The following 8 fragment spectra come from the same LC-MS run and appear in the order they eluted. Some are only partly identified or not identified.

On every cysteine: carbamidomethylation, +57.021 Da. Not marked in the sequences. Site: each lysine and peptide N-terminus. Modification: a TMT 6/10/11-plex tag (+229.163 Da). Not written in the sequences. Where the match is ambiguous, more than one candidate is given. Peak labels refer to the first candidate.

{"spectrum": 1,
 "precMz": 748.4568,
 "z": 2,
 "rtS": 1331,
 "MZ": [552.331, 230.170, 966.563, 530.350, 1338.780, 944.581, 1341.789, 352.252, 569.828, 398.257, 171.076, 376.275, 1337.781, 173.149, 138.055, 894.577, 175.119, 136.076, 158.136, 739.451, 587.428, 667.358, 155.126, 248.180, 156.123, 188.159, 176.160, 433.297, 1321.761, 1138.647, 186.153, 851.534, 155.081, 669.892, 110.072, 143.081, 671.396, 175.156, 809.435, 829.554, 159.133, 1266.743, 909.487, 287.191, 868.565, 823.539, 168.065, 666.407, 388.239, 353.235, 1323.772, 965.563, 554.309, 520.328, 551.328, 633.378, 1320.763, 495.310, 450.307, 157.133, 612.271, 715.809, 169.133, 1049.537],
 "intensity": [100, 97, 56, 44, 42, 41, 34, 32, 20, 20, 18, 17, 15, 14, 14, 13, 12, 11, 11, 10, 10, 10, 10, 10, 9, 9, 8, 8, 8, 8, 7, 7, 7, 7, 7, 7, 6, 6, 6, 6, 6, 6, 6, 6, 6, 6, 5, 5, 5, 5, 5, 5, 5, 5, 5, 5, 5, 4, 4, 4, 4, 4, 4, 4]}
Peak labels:
376.275	y1
530.350	y3
667.358	y4
909.487	y6
587.428	b1
829.554	b3
966.563	b4
739.451	parent-H2O^2
230.170	tag ion
First choice: KLEDGPK + a sodium ion in place of a proton (+21.982 Da) (site open) [0.90]

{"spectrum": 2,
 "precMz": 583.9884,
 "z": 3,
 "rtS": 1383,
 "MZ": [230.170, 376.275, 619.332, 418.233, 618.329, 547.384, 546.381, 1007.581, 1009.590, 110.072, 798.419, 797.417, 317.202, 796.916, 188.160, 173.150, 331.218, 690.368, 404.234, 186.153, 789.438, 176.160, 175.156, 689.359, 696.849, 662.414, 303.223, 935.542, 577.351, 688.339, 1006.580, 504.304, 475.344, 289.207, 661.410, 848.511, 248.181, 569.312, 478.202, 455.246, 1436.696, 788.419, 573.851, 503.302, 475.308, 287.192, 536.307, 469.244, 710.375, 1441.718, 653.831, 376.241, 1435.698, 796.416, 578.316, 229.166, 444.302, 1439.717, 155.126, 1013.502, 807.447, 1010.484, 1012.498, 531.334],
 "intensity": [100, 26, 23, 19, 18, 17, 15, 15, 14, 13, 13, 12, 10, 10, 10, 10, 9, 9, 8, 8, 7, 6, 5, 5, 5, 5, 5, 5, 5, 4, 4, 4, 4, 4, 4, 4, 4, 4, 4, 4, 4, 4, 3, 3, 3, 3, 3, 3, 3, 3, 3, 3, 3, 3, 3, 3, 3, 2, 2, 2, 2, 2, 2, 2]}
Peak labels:
376.275	y1
577.351	y3
653.831	y10^2
710.375	y11^2
331.218	b1
444.302	b2
531.334	b3
303.223	a1
578.316	parent-NH3^3
110.072	imm. H
230.170	tag ion
First choice: TLSGTPEVHSNK + a sodium ion in place of a proton (+21.982 Da) (site open) [0.40]; else other [0.60]

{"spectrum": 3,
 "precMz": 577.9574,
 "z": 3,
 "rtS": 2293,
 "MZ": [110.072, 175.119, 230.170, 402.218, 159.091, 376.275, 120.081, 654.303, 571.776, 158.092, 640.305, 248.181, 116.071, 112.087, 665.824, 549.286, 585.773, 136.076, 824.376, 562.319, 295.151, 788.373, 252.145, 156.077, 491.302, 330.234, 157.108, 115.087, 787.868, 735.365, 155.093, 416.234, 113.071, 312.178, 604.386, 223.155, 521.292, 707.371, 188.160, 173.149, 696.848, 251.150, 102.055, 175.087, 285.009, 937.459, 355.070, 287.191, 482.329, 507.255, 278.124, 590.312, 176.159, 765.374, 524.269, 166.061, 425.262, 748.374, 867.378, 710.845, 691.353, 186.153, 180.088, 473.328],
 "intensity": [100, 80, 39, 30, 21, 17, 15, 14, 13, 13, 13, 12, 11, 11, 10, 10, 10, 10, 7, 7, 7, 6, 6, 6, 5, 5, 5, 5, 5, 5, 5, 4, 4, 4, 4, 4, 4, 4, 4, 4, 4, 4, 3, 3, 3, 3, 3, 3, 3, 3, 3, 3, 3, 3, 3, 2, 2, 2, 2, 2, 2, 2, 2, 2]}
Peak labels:
175.119	y1
312.178	y2
425.262	y3
562.319	y4
665.824	y10^2
287.191	b1
402.218	b2
549.286	b3
735.365	b4
654.303	b9^2
710.845	b10^2
157.108	y1-H2O
158.092	y1-NH3
295.151	y2-NH3
867.378	y7-NH3
521.292	a3
707.371	a4
223.155	internal HI-CO
251.150	internal HI
110.072	imm. H
112.087	imm. R-NH3
120.081	imm. F
159.091	imm. W
230.170	tag ion
First choice: GDFWLGNEHIHR with a sodium ion in place of a proton (+21.982 Da) (unlocalised) [0.90]

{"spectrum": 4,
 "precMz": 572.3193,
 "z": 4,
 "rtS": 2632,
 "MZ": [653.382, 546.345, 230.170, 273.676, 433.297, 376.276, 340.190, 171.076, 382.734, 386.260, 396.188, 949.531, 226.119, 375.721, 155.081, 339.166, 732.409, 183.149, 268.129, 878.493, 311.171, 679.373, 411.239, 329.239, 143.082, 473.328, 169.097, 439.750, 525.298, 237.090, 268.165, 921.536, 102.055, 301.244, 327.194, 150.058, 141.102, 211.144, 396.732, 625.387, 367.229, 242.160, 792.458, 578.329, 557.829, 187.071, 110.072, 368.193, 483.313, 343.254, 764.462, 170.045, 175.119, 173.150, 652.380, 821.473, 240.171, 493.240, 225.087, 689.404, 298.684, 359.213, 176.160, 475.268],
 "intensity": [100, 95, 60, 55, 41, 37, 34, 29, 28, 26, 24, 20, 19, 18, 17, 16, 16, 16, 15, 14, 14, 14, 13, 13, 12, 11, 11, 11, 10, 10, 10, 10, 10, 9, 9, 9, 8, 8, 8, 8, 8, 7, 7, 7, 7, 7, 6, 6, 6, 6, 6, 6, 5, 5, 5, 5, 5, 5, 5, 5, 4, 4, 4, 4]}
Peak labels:
376.276	y1
433.297	y2
546.345	y3
273.676	y3^2
732.409	y5
329.239	b1
386.260	b2
483.313	b3
653.382	b5
821.473	b7
878.493	b8
949.531	b9
301.244	a1
625.387	a5
921.536	a9
141.102	internal PA-CO
143.082	internal P[+15.9949]G-CO
155.081	internal GP
169.097	internal PA
171.076	internal P[+15.9949]G
183.149	internal PL-CO
187.071	internal GE
211.144	internal PL
226.119	internal GPA
268.129	internal GPP[+15.9949]
268.165	internal GPL
339.166	internal P[+15.9949]GPA
396.188	internal P[+15.9949]GPAG
493.240	internal PP[+15.9949]GPAG
102.055	imm. E
230.170	tag ion
First choice: VGPP[+15.9949]GPAGAP[+15.9949]GPAGPLGEP[+15.9949]GK [0.65]; else other [0.35]

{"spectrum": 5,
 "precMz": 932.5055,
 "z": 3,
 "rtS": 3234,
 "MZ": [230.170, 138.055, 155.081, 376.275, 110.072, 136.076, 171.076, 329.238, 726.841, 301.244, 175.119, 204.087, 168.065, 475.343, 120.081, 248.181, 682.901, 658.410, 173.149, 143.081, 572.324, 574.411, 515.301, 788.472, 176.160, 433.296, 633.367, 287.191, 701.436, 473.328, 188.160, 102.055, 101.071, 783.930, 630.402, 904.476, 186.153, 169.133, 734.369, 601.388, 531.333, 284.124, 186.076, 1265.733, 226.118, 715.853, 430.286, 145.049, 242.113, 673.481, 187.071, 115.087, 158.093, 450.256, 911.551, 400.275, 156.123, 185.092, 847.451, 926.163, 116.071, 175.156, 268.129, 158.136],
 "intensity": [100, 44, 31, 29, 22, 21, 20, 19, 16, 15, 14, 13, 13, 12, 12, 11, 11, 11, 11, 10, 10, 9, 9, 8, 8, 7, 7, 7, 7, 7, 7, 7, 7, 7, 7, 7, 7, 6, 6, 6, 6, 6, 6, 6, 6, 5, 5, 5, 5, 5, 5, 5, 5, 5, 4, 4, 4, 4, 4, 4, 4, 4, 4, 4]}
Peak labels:
376.275	y1
287.191	b1
400.275	b2
515.301	b3
572.324	b4
926.163	parent-NH3^3
102.055	imm. E
136.076	imm. Y
230.170	tag ion
First choice: GIDGVDGVKGEMGYPGLPGCK at M+2 [0.40]; else other [0.60]

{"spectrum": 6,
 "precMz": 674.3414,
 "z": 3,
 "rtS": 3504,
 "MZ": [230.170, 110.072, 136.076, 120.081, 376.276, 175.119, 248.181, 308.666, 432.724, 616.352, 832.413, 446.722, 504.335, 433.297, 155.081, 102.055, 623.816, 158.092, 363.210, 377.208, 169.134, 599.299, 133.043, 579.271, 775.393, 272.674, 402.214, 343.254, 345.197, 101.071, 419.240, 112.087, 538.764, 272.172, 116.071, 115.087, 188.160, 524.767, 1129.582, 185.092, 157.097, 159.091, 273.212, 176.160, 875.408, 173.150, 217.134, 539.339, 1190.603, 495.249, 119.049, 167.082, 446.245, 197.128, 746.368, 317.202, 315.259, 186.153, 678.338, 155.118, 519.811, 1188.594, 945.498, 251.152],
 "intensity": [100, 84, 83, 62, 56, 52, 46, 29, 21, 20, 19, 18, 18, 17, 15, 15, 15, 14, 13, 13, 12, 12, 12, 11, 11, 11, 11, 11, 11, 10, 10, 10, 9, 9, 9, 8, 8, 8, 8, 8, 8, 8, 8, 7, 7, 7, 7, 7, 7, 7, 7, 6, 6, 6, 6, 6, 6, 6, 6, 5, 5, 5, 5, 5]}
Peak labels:
175.119	y1
419.240	y3
579.271	y4
678.338	y5
775.393	y6
832.413	y7
945.498	y8
1129.582	y10
345.197	b1
251.152	b2^2
308.666	b3^2
446.722	b5^2
495.249	b6^2
538.764	b7^2
623.816	b9^2
158.092	y1-NH3
402.214	y3-NH3
599.299	b3-NH3
746.368	b4-NH3
875.408	b5-NH3
317.202	a1
102.055	imm. E
112.087	imm. R-NH3
120.081	imm. F
133.043	imm. C(cam)
230.170	tag ion
First choice: DRDFEPSLGPVCPFR [0.99]
Intensity explained: 44%; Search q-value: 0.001; Termini: one end was not made by the enzyme

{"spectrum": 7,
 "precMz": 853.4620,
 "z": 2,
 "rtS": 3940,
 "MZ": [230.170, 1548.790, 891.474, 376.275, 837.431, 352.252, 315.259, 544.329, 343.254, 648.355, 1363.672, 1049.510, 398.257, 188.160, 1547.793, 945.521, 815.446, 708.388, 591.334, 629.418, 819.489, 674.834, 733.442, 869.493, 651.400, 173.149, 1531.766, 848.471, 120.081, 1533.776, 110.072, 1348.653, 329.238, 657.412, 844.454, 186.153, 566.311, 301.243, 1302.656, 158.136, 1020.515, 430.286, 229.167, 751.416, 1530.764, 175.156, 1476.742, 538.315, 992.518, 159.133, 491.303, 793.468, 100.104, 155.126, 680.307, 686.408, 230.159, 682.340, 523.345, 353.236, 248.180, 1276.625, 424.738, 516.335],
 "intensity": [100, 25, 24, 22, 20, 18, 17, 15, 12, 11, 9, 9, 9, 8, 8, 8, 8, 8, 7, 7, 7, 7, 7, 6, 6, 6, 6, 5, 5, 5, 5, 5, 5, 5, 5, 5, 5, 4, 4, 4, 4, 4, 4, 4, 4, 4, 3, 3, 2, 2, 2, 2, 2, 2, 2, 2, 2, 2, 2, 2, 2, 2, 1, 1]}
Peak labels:
376.275	y1
523.345	y2
686.408	y3
815.446	y4
1049.510	y6
1363.672	y9
682.340	y9^2
343.254	b1
430.286	b2
544.329	b3
657.412	b4
891.474	b6
1020.515	b7
315.259	a1
516.335	a3
629.418	a4
992.518	a7
844.454	parent-H2O^2
120.081	imm. F
230.170	tag ion
First choice: ISNIPDEYFK + a sodium ion in place of a proton (+21.982 Da) (site open) [0.90]

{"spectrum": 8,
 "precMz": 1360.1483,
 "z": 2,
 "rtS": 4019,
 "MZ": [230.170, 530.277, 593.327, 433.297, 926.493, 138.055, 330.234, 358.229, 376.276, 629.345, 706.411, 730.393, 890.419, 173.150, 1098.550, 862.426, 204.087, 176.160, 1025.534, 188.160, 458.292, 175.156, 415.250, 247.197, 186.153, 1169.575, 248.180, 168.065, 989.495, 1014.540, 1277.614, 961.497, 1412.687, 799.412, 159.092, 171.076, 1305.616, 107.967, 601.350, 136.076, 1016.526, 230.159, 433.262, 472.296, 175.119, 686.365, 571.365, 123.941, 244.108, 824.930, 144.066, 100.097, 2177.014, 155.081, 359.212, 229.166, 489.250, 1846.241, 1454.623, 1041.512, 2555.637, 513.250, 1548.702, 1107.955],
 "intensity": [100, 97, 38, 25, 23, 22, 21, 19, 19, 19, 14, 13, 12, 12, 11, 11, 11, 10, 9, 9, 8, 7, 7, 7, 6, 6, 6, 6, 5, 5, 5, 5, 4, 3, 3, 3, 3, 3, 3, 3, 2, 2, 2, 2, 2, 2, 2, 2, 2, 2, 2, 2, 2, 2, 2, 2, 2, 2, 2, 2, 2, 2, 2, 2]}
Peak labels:
376.276	y1
433.297	y2
593.327	y3
706.411	y4
926.493	y6
1041.512	y7
1098.550	y8
1169.575	y9
1412.687	y11
358.229	b1
415.250	b2
530.277	b3
629.345	b4
730.393	b5
890.419	b6
989.495	b7
1305.616	b10
1548.702	b12
513.250	b3-NH3
330.234	a1
601.350	a4
862.426	a6
961.497	a7
1277.614	a10
244.108	internal GW
136.076	imm. Y
159.092	imm. W
230.170	tag ion
First choice: QGDVTCVCGVGWAGDGYICGK at M+2 [0.99]
Intensity explained: 74%; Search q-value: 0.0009

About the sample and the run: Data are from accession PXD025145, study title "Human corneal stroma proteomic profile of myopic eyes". The sample is from Homo sapiens. Experimental condition: run type: fraction series; material: corneal stroma tissue (surgical lenticule); clinical group: myopia; tmt channels: low myopia (3 pools) and high myopia (3 pools); fraction: fraction 8. The protein sample was treated with trypsin for digestion. Fragmentation was carried out by HCD, with Q Exactive as the instrument.